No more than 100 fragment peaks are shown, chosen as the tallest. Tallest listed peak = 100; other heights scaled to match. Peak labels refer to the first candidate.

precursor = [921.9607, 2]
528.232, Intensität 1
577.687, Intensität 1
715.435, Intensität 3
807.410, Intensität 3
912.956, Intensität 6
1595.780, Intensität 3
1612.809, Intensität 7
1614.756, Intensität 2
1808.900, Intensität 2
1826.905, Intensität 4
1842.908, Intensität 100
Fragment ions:
715.44 y6
1612.81 y15
1595.78 y15-NH3
912.96 precursor-H2O(2+)
1842.91 precursor
Plausible peptides:
1) ETPSLDDAGNQPKETIK: 60%
2) another sequence or form: 40%
Neutral mass: 1841.907 Da

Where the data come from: Sample: Flavobacterium johnsoniae. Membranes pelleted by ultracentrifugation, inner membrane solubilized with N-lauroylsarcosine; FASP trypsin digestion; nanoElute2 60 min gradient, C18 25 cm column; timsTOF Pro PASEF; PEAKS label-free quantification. Proteins were proteolysed with trypsin. These spectra were measured on timsTOF Pro.